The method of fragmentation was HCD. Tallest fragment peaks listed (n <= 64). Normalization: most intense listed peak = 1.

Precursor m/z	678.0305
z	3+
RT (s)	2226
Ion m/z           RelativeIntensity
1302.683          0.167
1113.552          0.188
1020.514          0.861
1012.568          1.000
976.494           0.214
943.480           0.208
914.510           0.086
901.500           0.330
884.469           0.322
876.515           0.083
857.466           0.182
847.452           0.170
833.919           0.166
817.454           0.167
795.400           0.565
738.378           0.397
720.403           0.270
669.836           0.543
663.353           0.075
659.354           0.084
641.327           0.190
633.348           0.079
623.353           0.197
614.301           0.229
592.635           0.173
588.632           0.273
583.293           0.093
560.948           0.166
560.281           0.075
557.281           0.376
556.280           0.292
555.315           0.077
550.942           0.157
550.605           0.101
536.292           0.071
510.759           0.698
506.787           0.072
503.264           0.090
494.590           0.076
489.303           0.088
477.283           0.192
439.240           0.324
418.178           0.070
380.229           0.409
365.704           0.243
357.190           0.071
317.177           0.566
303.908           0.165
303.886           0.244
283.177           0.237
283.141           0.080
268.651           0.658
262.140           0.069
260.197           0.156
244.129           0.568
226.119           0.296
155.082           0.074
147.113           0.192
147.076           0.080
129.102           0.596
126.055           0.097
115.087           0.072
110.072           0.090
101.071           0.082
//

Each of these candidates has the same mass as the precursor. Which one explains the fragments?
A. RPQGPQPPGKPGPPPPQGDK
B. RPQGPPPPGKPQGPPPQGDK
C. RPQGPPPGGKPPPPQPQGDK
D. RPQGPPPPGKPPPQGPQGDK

B, sequence RPQGPPPPGKPQGPPPQGDK. b and y ions matched: 9 for A, 20 for B, 11 for C and 17 for D.

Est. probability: 0.99
Ions assigned:
| m/z | ion |
|---|---|
| 101.071 | imm Q |
| 129.102 | y1-H2O |
| 147.113 | y1 |
| 155.082 | GP internal |
| 226.119 | PQ internal |
| 244.129 | y2-H2O |
| 262.140 | y2 |
| 268.651 | b5++ |
| 283.141 | PQG internal |
| 283.177 | PGK internal |
| 317.177 | b6++ |
| 357.190 | b7-NH3++ |
| 365.704 | b7++ |
| 380.229 | PPGK internal |
| 439.240 | b4 |
| 477.283 | PPPGK internal |
| 506.787 | b10++ |
| 510.759 | y10++ |
| 536.292 | b5 |
| 555.315 | b11++ |
| 633.348 | b6 |
| 641.327 | y6 |
| 738.378 | y7 |
| 795.400 | y8 |
| 857.466 | b17++ |
| 884.469 | b9 |
| 943.480 | b19++ |
| 1012.568 | b10 |
| 1020.514 | y10 |
| 1302.683 | y13 |